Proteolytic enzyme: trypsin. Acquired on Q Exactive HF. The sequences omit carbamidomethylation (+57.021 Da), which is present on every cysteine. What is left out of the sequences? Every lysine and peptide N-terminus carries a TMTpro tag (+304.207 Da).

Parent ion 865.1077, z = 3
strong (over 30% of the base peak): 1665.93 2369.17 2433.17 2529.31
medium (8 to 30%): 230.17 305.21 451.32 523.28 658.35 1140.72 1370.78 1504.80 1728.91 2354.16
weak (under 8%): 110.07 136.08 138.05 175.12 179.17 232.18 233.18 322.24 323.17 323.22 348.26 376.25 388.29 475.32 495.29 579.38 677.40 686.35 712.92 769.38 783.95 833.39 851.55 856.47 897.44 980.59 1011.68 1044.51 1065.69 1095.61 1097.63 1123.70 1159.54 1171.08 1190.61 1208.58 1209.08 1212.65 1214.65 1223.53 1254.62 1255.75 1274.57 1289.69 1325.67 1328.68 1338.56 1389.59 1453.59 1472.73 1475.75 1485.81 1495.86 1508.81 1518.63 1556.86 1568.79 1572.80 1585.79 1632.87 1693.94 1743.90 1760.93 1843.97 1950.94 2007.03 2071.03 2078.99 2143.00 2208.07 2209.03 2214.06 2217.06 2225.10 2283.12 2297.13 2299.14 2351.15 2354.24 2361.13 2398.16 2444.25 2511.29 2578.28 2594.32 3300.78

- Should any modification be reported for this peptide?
  Yes, it is modified: dioxidation on W1 and oxidation on M3.

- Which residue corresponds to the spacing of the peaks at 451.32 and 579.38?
  The difference is 128.06, which corresponds to glutamine (Q), residue mass 128.06.

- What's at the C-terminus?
  The residue is lysine (K).

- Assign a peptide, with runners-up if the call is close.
  W(+31.99)YM(+15.99)QFDDDEKQK (fairly confident)

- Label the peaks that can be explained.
  136.08 immonium Y, 305.21 cleaved tag, 451.32 y1, 495.29 a1, 523.28 b1, 579.38 y2, 658.35 a2, 686.35 b2, 769.38 b3-CH4SO, 833.39 b3, 897.44 b4-CH4SO, 1011.68 y3, 1044.51 b5-CH4SO, 1123.70 y4-NH3, 1140.72 y4, 1159.54 b6-CH4SO, 1223.53 b6, 1255.75 y5, 1274.57 b7-CH4SO, 1338.56 b7, 1370.78 y6, 1389.59 b8-CH4SO, 1453.59 b8, 1485.81 y7, 1518.63 b9-CH4SO, 1632.87 y8, 1743.90 y9-NH3, 1760.93 y9, 1843.97 y10-CH4SO, 1950.94 b10-CH4SO, 2007.03 y11-CH4SO, 2071.03 y11, 2078.99 b11-CH4SO, 2143.00 b11

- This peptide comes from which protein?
  AP-2 complex subunit sigma (Ap2s1, P62744), residues 19 to 30.

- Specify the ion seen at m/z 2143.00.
  It is b11 at m/z 2143.00: the first 11 residues (WYMQFDDDEKQ), charge 1+.

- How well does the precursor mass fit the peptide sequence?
  Error +1.0 ppm vs. calculated m/z 865.1069.

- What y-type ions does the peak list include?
  y1, y2, y3, y4, y5, y6, y7, y8, y9 and y11.